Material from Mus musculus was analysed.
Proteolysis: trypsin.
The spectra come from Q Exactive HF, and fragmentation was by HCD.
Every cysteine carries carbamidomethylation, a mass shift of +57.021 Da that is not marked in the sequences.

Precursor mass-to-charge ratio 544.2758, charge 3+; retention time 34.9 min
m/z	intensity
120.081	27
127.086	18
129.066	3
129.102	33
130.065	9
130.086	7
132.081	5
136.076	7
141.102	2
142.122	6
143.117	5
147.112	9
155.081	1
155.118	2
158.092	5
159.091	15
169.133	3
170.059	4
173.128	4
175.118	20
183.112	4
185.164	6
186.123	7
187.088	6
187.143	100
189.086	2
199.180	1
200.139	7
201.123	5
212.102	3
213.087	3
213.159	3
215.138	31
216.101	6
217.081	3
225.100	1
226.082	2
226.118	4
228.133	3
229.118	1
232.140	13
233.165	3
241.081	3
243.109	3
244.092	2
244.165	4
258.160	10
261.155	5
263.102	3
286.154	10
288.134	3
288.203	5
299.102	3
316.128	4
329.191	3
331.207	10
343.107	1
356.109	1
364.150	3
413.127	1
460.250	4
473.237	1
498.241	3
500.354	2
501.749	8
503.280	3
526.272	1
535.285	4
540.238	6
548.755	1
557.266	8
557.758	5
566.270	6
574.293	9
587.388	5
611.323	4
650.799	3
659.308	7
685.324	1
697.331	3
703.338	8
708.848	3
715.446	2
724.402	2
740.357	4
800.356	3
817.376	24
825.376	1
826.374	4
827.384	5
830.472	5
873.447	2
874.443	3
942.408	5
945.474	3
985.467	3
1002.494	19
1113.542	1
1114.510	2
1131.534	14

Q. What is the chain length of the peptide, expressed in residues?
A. 14 residues long.

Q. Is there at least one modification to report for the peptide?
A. No modification to report.

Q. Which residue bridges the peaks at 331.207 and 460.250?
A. Here the gap is 129.043, a match for glutamate (E) with its residue mass of 129.043.

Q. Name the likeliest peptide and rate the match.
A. TIVWEGKNENEVGR
Probability: 99%

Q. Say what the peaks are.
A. 158.092 y(1)-NH3; 159.091 immonium W; 175.118 y(1); 185.164 int. IV-CO; 186.123 int. GK; 187.143 a(2); 201.123 int. EV-CO; 213.159 int. IV; 215.138 b(2); 226.082 int. NE-H2O; 229.118 int. EV; 232.140 y(2); 244.092 int. NE; 258.160 int. VW-CO; 286.154 int. VW; 288.134 int. WE-CO; 316.128 int. WE; 331.207 y(3); 460.250 y(4); 473.237 y(8)^2; 501.749 y(9)^2; 557.266 y(5)-NH3; 557.758 y(10)-NH3^2; 566.270 y(10)^2; 574.293 y(5); 659.308 y(11)^2; 685.324 y(6)-H2O; 703.338 y(6); 708.848 y(12)^2; 800.356 y(7)-NH3; 817.376 y(7); 945.474 y(8); 985.467 y(9)-NH3; 1002.494 y(9); 1114.510 y(10)-NH3; 1131.534 y(10)
Apparently also in the isolation window: SEFLLHEGR (2+), giving 217.081 b(2); 364.150 b(3); 498.241 y(4); 611.323 y(5); 724.402 y(6)